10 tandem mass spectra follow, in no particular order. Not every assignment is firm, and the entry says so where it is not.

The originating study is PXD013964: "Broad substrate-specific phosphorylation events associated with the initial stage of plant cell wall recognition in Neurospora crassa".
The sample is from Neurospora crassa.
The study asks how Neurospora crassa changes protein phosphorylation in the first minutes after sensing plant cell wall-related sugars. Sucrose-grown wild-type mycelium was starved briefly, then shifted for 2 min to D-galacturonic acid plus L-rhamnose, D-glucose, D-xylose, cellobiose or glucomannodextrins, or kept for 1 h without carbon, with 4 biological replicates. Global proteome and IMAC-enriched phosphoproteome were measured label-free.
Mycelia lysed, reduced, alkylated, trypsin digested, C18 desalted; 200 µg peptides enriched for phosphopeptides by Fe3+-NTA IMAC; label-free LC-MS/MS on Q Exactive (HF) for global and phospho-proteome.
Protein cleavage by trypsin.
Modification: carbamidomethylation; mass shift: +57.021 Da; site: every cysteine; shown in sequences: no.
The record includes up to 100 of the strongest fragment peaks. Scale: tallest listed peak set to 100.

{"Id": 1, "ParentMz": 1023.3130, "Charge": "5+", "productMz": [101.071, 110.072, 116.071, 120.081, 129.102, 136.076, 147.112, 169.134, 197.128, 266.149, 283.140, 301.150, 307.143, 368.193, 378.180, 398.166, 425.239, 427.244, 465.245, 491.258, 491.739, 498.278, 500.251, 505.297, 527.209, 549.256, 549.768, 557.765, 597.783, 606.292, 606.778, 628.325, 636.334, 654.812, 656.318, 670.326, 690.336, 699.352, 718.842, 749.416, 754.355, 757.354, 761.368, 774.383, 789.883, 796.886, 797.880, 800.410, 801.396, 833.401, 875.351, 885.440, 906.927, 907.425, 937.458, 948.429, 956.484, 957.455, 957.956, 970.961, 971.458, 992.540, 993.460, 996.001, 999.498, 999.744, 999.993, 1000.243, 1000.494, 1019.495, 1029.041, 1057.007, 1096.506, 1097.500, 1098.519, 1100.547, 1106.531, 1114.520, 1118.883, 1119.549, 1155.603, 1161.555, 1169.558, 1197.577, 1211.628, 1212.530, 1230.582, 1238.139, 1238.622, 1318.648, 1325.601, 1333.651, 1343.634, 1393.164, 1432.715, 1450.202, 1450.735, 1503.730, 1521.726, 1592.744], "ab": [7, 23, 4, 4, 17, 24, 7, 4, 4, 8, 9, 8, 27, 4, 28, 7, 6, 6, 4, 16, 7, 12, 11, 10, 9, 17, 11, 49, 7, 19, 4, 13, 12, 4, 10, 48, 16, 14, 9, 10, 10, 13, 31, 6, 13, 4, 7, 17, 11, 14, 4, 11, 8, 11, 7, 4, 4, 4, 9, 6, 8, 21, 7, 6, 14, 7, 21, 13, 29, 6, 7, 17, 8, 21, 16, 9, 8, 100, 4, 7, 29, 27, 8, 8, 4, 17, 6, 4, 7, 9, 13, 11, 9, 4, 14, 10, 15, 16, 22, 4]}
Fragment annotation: nothing assigned
Likeliest peptide: no peptide assigned

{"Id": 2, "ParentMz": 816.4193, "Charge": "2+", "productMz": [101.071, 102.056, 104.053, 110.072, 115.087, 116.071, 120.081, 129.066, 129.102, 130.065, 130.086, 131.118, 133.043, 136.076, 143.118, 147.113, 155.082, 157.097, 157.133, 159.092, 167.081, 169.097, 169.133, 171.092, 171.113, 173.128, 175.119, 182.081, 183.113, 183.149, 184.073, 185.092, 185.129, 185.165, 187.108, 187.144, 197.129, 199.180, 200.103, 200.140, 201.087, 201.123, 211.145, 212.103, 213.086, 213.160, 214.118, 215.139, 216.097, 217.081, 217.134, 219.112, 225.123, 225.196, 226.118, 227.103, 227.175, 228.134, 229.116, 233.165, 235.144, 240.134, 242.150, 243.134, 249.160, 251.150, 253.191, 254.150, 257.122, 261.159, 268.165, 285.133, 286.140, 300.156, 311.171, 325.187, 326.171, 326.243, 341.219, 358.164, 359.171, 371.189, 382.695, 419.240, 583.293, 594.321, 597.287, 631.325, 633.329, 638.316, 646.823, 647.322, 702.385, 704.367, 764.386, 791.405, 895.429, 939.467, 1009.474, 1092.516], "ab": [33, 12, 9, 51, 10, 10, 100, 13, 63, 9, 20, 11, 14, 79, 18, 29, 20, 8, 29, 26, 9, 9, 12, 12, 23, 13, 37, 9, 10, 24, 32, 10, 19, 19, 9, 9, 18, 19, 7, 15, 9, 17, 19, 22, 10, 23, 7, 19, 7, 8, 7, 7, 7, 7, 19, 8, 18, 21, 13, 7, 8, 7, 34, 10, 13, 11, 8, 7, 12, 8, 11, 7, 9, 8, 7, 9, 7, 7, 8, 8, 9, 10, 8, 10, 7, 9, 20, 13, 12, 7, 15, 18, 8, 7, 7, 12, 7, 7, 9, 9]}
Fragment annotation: nothing assigned
Likeliest peptide: unidentified

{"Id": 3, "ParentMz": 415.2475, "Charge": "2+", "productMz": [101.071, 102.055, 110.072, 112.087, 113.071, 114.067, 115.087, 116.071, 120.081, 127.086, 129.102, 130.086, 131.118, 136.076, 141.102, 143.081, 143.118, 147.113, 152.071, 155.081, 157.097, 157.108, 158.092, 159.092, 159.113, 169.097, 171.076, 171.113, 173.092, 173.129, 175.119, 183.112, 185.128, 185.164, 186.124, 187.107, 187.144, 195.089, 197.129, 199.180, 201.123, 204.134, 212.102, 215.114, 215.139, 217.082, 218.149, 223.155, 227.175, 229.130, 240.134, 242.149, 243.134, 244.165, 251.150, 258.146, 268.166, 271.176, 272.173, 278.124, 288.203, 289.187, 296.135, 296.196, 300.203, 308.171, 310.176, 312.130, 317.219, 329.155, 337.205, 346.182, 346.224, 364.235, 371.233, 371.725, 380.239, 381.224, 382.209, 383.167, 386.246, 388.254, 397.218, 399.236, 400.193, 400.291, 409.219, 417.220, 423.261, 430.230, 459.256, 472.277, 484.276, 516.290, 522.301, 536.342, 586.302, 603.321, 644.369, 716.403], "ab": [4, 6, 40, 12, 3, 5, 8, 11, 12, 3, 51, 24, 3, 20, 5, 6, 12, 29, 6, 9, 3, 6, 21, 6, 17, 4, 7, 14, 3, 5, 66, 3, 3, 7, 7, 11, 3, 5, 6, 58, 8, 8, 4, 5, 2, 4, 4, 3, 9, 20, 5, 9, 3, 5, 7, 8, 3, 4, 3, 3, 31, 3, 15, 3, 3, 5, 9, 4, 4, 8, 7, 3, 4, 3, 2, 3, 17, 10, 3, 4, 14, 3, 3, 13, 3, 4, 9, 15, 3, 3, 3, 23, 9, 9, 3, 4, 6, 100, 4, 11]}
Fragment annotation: y(1)+ 175.119; y(3)+ 346.182; y(4)+ 417.220; y(5)+ 516.290; y(6)+ 603.321; y(7)+ 716.403; b(2)+ 227.175; y(1)-H2O+ 157.108; y(1)-NH3+ 158.092; y(2)-NH3+ 215.114; y(3)-NH3+ 329.155; y(4)-NH3+ 400.193; b(3)-H2O+ 296.196; a(2)+ 199.180; SVA-H2O internal 240.134; SVA internal 258.146; imm(R-NH3) 112.087
Likeliest peptide: IISVANGR
Estimated probability: 0.95
Chemical formula: C35H64N12O11
Calculated monoisotopic mass: 828.4818 Da
Share of listed intensity explained: 33%
Source protein: rRNA biogenesis protein RRP5 (NCU06272, Q7SB69)
Residues: 1279-1286
Order not fixed by the main ion series: N6-G7

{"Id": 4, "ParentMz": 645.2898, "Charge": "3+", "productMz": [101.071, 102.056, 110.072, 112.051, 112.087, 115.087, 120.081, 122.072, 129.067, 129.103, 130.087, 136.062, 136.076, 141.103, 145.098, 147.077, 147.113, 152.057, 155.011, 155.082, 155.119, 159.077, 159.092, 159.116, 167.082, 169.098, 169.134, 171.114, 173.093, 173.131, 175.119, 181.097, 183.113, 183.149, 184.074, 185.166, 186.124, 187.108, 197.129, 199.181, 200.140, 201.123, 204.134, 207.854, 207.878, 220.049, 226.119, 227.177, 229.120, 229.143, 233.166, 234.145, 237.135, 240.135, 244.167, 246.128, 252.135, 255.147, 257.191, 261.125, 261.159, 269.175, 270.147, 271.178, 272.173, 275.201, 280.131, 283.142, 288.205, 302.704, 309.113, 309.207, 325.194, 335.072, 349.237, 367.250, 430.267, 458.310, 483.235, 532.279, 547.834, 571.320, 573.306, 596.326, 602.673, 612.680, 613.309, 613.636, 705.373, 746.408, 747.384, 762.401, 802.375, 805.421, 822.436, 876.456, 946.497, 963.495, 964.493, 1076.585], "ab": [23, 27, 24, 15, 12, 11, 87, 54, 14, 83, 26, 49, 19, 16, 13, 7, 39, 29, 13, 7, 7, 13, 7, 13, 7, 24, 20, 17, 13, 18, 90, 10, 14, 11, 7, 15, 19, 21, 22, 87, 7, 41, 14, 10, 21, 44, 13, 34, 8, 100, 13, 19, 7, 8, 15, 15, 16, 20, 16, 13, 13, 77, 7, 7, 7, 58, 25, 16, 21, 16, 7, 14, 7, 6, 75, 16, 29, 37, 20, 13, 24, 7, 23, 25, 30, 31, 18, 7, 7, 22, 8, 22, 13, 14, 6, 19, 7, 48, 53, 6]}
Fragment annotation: nothing assigned
Likeliest peptide: unknown

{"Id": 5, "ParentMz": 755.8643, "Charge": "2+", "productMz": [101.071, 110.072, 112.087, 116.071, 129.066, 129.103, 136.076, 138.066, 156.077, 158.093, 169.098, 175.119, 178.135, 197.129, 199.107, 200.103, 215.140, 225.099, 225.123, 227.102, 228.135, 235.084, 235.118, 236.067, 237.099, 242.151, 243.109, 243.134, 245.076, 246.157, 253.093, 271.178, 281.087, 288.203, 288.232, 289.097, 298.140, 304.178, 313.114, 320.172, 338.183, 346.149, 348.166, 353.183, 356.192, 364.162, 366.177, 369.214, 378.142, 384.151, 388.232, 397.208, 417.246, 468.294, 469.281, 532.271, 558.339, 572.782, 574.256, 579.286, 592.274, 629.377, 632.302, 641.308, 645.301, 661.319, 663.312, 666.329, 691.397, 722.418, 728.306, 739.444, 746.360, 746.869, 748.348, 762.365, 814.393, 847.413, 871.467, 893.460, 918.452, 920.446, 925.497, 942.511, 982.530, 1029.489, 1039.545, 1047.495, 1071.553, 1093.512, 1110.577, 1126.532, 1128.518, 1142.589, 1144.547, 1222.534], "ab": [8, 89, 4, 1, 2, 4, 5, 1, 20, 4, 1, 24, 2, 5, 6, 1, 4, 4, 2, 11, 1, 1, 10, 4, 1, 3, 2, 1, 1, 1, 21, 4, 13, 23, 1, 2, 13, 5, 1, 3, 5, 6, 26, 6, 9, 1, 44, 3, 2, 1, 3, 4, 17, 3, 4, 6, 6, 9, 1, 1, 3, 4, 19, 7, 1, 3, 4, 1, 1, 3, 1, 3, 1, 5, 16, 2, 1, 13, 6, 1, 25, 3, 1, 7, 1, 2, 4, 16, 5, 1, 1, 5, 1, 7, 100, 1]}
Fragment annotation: y(1)+ 175.119; y(2)+ 288.203; y(3)+ 417.246; y(4)+ 532.271; y(5)+ 661.319; y(6)+ 748.348; y(7)+ 847.413; y(8)+ 918.452; y(9)+ 1047.495; y(10)+ 1144.547; y(10)++ 572.782; y(11)++ 641.308; b(3)+ 366.177; b(5)+ 592.274; b(6)+ 663.312; y(1)-NH3+ 158.093; y(2)-NH3+ 271.178; y(9)-H2O+ 1029.489; y(10)-H2O+ 1126.532; y(11)-H2O++ 632.302; b(3)-H2O+ 348.166; b(6)-H2O+ 645.301; a(3)+ 338.183; precursor-H2O++ 746.360; PE-CO internal 199.107; EL-CO internal 215.140; DH-CO internal 225.099; EL-H2O internal 225.123; PE internal 227.102; HP internal 235.118; EL internal 243.134; ED internal 245.076; DH internal 253.093; PEA internal 298.140; HPE-H2O internal 346.149; HPE internal 364.162; PEAV internal 397.208; imm(H) 110.072; imm(R-NH3) 112.087
Likeliest peptide: IDHPEAVSEDELR isolated at M+1
Estimated probability: 0.90
Chemical formula: C63H100N18O25
Calculated monoisotopic mass: 1508.7107 Da
Share of listed intensity explained: 74%
Order not fixed by the main ion series: I1-D2

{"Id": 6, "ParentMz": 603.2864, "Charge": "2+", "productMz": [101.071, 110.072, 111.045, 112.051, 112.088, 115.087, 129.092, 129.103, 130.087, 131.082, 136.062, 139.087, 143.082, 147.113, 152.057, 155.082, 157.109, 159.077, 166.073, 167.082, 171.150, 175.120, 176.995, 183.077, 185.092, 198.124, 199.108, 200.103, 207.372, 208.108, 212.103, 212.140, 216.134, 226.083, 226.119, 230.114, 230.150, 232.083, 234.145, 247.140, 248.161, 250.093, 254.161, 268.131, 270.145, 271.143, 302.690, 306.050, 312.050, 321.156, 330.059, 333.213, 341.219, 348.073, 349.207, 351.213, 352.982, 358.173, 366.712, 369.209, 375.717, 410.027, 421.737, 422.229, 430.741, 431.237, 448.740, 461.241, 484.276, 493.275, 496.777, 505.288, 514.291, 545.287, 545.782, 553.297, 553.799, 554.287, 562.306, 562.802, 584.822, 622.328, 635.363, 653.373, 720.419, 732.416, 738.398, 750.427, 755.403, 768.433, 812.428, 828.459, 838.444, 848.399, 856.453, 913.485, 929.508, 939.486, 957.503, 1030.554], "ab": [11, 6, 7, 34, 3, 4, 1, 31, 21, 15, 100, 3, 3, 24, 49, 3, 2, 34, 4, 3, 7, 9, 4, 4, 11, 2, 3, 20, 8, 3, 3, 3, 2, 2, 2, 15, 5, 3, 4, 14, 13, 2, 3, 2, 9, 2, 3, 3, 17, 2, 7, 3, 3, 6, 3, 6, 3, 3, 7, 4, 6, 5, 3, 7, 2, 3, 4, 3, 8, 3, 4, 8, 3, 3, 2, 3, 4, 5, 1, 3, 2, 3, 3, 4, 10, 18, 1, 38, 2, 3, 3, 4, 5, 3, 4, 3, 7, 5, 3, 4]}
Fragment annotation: y(1)+ 147.113; y(2)+ 234.145; y(7)+ 848.399; b(2)+ 159.077; b(3)+ 230.114; b(4)+ 358.173; y(1)-H2O+ 129.103; y(1)-NH3+ 130.087; y(2)-H2O+ 216.134; y(6)-H3PO4+ 653.373; y(7)-H3PO4+ 750.427; y(7)-H3PO4++ 375.717; b(3)-H2O+ 212.103; a(2)+ 131.082; AAQ internal 271.143; PPR internal 351.213; imm(Q) 101.071; imm(R-NH3) 112.088
Likeliest peptide: SAAQPPRPS(ph)SK
Estimated probability: 0.65
Not ruled out: SAAQPPRPSS(ph)K (0.15)
Same sequence; the site is what is uncertain.

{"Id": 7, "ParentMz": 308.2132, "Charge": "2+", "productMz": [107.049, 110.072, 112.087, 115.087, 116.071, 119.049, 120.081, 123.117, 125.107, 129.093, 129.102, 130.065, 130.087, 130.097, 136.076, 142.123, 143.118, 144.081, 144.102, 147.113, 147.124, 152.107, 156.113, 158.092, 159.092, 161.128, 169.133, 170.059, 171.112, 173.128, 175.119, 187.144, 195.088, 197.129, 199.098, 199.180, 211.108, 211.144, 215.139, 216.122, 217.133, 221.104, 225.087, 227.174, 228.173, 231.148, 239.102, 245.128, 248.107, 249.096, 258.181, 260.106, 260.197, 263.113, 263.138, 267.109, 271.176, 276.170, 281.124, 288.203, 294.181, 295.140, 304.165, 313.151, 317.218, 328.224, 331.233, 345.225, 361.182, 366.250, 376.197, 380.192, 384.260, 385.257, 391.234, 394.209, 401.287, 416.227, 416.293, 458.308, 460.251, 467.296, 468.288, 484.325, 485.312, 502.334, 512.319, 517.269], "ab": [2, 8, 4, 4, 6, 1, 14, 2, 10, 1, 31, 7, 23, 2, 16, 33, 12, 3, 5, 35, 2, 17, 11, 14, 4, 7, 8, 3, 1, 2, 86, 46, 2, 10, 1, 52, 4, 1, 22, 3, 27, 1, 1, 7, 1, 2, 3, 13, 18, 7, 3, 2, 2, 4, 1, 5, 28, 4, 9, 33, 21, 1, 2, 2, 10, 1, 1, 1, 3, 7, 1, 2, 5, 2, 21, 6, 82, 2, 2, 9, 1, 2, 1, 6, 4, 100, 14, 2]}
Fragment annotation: nothing assigned
Likeliest peptide: not identified

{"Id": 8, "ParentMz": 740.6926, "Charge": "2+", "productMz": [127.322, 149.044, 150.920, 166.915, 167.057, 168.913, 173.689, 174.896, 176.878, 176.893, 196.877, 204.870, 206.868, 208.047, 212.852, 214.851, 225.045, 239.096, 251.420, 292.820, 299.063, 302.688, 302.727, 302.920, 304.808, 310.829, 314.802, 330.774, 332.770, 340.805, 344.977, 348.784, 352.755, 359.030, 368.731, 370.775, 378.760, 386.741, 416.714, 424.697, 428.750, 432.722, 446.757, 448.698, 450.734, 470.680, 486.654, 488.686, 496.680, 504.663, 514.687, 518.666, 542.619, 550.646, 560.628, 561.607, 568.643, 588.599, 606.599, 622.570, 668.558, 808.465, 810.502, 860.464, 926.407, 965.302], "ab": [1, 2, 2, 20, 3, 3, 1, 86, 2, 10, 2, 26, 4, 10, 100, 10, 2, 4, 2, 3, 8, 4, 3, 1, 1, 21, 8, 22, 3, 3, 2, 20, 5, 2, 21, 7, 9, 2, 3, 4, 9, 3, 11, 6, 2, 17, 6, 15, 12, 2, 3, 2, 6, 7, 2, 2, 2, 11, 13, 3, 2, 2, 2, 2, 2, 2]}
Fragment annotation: nothing assigned
Likeliest peptide: no confident match

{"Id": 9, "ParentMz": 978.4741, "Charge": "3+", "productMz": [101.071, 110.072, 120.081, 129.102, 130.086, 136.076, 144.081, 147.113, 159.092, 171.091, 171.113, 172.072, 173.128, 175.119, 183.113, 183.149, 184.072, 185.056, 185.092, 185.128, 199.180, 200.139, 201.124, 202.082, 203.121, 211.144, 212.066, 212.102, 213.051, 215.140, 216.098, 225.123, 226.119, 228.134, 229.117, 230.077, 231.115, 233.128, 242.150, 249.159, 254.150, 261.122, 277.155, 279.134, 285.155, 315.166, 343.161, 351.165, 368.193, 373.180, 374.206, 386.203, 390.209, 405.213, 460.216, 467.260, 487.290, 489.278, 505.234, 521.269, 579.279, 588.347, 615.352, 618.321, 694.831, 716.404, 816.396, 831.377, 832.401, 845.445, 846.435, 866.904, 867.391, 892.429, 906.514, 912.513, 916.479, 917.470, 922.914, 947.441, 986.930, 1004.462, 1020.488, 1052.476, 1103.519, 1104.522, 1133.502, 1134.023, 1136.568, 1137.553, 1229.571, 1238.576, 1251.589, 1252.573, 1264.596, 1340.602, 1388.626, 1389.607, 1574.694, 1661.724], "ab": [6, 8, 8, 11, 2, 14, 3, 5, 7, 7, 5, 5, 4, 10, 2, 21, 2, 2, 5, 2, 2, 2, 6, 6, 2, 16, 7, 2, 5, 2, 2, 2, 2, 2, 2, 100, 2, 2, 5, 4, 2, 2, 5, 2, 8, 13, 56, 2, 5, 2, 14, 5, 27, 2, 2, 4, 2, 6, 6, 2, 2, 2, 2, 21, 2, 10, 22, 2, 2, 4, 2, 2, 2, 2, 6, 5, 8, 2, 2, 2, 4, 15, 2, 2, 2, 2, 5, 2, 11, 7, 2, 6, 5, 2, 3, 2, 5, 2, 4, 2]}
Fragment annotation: nothing assigned
Likeliest peptide: not identified

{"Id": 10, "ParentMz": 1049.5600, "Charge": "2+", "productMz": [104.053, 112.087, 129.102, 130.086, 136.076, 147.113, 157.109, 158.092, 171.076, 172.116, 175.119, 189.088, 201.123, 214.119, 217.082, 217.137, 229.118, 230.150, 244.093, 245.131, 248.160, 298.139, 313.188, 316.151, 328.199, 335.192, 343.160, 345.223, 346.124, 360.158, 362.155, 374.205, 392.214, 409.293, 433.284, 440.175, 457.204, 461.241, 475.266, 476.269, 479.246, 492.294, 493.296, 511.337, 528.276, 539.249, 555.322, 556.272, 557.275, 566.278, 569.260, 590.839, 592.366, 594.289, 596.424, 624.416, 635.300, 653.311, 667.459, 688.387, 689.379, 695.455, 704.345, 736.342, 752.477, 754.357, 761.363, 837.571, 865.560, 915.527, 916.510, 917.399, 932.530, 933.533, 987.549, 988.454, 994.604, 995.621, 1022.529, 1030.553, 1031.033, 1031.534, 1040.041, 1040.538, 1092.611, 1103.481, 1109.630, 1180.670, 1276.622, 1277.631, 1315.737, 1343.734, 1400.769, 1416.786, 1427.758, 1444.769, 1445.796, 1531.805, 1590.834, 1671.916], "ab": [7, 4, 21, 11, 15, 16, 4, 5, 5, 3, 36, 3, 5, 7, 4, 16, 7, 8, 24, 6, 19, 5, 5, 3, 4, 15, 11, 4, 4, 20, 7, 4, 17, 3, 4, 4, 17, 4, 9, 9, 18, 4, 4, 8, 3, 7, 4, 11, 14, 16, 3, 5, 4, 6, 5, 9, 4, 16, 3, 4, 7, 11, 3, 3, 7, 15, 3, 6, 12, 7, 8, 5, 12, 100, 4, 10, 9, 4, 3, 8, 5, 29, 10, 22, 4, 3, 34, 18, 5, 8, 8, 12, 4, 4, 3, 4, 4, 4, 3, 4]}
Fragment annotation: nothing assigned
Likeliest peptide: none found